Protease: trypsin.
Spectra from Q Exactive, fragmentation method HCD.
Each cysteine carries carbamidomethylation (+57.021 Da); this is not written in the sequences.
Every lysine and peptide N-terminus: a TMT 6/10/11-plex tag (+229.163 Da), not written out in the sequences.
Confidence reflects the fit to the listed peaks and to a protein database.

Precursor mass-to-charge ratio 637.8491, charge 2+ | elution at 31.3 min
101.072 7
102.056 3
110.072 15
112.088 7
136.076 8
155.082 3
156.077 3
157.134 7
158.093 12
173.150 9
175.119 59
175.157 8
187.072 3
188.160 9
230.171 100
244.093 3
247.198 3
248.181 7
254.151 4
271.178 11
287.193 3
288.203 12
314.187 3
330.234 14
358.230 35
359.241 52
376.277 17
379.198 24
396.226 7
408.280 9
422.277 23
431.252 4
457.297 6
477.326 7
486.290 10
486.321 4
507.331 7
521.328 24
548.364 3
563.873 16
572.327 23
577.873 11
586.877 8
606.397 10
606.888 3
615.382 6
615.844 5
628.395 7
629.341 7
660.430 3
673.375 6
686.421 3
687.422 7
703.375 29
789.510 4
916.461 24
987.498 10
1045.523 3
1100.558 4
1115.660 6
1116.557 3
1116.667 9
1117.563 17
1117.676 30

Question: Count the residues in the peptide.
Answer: The peptide has 9 residues.

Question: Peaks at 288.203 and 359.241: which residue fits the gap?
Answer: The residue matching the gap of 71.038 is alanine (A), residue mass 71.037.

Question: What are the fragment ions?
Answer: [(101.07, "imm Q"), (112.09, "imm R-NH3"), (158.09, "y1-NH3"), (175.12, "y1"), (230.17, "tag ion"), (271.18, "y2-NH3"), (288.20, "y2"), (330.23, "a1"), (358.23, "b1"), (359.24, "y3"), (457.30, "b2"), (572.33, "b3"), (629.34, "p-NH3^2"), (673.38, "b4"), (703.38, "y6"), (916.46, "b6"), (987.50, "b7")]

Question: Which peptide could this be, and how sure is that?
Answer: QVDTQDALR - near certain

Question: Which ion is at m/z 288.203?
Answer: m/z 288.203 represents y2, namely the last 2 residues (LR), charge 1+.

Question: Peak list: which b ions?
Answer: b1, b2, b3, b4, b6 and b7.